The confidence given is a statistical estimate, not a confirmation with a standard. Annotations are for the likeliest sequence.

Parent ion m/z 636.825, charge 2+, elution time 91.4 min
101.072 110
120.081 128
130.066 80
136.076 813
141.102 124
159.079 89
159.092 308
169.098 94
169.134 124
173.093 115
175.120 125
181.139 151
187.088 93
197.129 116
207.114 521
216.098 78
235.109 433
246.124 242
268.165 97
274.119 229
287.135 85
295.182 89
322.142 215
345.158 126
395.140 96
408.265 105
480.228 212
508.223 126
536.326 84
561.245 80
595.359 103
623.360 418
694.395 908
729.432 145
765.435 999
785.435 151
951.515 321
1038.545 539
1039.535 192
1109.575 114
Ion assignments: 101.072 immonium Q | 136.076 immonium Y | 159.079 int(AS) | 159.092 immonium W | 181.139 y1 | 207.114 a2 | 216.098 int(SQ) | 235.109 b2 | 246.124 int(SW-CO) | 274.119 int(SW) | 287.135 int(ASQ) | 295.182 y2 | 322.142 b3 | 345.158 int(ASW) | 408.265 y3 | 480.228 a4 | 508.223 b4 | 536.326 y4 | 561.245 b5-H2O | 623.360 y5 | 694.395 y6 | 765.435 y7 | 951.515 y8 | 1038.545 y9 | 1109.575 y10
Call: YASWAASQINR[Label:13C(6)] (prob. 99%)
Monoisotopic mass: 1271.6354 Da
Intensity explained: 81%
Taxon: Homo sapiens
Stretches of unproven order: none

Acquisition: Source species: Homo sapiens. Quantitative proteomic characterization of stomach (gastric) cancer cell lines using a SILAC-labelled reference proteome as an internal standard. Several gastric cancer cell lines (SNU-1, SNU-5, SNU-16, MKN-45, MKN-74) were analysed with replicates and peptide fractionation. Gastric cancer cell lysates mixed with a heavy SILAC-labelled reference proteome, digested, peptides fractionated, and fractions analysed by LC-MS/MS on a Q Exactive. Sample details: strain: MKN-74; material: cells; health: stomach cancer; fraction: fraction 7. Protease: trypsin. Data were collected with HCD fragmentation on Q Exactive.